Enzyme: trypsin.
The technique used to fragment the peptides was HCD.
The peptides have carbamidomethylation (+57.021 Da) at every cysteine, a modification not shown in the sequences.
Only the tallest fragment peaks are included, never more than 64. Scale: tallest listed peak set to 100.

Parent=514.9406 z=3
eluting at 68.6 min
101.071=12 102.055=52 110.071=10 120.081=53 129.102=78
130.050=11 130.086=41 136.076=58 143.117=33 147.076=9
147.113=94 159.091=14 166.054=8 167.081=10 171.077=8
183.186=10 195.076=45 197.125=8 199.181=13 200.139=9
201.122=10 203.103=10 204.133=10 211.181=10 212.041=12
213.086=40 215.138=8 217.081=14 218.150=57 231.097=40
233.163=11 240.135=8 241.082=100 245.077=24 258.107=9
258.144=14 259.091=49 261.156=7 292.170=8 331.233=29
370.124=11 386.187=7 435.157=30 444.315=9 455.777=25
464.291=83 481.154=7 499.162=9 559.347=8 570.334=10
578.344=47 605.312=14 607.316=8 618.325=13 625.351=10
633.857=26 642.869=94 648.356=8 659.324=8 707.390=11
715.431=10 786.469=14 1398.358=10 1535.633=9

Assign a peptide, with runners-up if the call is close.
1. EEEEVRQQALLAK 99%

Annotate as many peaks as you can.
mz,ion
101.071,immonium Q
102.055,a1
129.102,y1-H2O
130.086,y1-NH3
147.113,y1
200.139,y2-H2O
201.122,y2-NH3
218.150,y2
231.097,a2
241.082,b2-H2O
259.091,b2
331.233,y3
370.124,b3-H2O
444.315,y4
455.777,y8-NH3 2+
464.291,y8 2+
499.162,b4-H2O
578.344,y10 2+
633.857,y11-H2O 2+
642.869,y11 2+
707.390,y12 2+

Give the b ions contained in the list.
b2.

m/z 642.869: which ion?
The ion y11 2+ accounts for m/z 642.869: the last 11 residues (EEVRQQALLAK), charge 2+.

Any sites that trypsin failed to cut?
Missed sites: 1, after R6.